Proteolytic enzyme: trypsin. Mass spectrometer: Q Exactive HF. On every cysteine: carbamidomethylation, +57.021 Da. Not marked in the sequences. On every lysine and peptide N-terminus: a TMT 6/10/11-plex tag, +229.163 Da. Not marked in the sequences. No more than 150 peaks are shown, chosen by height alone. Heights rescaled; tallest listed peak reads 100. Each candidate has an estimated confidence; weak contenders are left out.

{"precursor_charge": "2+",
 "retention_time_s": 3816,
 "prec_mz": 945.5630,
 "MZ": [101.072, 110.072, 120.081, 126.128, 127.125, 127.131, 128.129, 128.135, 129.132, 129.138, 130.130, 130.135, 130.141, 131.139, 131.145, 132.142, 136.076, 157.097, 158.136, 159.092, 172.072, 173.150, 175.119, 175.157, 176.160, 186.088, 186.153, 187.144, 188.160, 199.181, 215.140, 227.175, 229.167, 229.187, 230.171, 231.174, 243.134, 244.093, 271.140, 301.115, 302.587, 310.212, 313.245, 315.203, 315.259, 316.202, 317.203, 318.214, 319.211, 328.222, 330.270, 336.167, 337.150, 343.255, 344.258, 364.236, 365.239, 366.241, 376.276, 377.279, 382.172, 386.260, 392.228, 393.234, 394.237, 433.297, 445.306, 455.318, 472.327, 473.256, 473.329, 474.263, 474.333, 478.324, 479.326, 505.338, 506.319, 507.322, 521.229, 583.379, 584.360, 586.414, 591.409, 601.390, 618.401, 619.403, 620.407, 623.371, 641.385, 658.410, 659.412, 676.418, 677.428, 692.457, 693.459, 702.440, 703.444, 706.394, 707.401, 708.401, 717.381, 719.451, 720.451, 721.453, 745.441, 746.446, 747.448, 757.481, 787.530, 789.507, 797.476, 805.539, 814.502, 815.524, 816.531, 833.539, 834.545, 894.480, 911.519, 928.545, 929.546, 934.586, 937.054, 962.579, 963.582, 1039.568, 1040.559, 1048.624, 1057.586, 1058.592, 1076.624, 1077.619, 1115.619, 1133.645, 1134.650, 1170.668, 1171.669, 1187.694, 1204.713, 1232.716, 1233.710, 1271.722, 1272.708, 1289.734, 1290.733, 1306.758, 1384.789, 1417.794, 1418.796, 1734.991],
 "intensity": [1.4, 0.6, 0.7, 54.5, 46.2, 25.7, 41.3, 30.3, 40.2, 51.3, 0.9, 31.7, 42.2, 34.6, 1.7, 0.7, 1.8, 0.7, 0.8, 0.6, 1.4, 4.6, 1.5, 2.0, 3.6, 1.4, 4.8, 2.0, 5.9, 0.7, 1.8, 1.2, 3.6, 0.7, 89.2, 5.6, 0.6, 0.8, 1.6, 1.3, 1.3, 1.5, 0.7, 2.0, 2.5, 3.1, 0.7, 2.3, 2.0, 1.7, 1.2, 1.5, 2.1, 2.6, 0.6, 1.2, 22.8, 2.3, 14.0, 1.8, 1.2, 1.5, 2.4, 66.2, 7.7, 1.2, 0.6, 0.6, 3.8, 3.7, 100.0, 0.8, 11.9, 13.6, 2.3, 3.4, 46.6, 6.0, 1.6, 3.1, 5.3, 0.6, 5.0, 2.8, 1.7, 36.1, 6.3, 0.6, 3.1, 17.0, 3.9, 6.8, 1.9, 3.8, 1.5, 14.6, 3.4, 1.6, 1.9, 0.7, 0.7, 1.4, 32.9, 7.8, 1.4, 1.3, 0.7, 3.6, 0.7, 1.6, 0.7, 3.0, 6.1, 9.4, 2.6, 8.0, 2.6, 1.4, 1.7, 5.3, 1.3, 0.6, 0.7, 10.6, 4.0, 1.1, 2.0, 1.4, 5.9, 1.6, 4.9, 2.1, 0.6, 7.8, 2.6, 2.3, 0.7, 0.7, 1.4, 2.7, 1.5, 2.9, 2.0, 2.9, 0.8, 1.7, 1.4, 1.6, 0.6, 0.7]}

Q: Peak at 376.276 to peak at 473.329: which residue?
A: The gap comes to 97.053. The residue that fits is proline (P), residue mass 97.053.

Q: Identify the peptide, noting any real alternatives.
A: YILTIENGVGQPK - 0.99

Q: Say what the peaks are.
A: 101.072 = immonium Q; 126.128 = reporter; 127.125 = reporter; 127.131 = reporter; 128.129 = reporter; 128.135 = reporter; 129.132 = reporter; 129.138 = reporter; 130.130 = reporter; 130.135 = reporter; 130.141 = reporter; 131.139 = reporter; 131.145 = reporter; 132.142 = reporter+i; 136.076 = immonium Y; 157.097 = GV internal; 172.072 = NG internal; 186.088 = GQ internal; 187.144 = LT-CO internal; 199.181 = IL-CO internal; 215.140 = LT internal; 227.175 = IL internal; 230.171 = intact tag; 231.174 = intact tag+i; 243.134 = IE internal; 244.093 = EN internal; 271.140 = NGV internal; 301.115 = ENG internal; 310.212 = ILT-H2O internal; 328.222 = ILT internal; 365.239 = a1; 366.241 = a1+i; 376.276 = y1; 377.279 = y1+i; 393.234 = b1; 394.237 = b1+i; 455.318 = y2-H2O; 473.329 = y2; 474.333 = y2+i; 478.324 = a2; 479.326 = a2+i; 506.319 = b2; 507.322 = b2+i; 583.379 = y3-H2O; 584.360 = y3-NH3; 591.409 = a3; 601.390 = y3; 619.403 = b3; 620.407 = b3+i; 641.385 = y4-NH3; 658.410 = y4; 659.412 = y4+i; 692.457 = a4; 693.459 = a4+i; 702.440 = b4-H2O; 703.444 = b4-H2O+i; 720.451 = b4; 721.453 = b4+i; 757.481 = y5; 797.476 = y6-NH3; 805.539 = a5; 814.502 = y6; 815.524 = b5-H2O; 816.531 = b5-H2O+i; 833.539 = b5; 834.545 = b5+i; 911.519 = y7-NH3; 928.545 = y7; 929.546 = y7+i; 934.586 = a6; 937.054 = prec-NH3(2+); 962.579 = b6; 963.582 = b6+i; 1039.568 = y8-H2O; 1040.559 = y8-NH3; 1048.624 = a7; 1057.586 = y8; 1058.592 = y8+i; 1076.624 = b7; 1077.619 = b7+i; 1133.645 = b8; 1134.650 = b8+i; 1170.668 = y9; 1171.669 = y9+i; 1204.713 = a9; 1232.716 = b9; 1233.710 = b9+i; 1271.722 = y10; 1272.708 = b10-NH3; 1289.734 = b10; 1290.733 = b10+i; 1417.794 = b11; 1418.796 = b11+i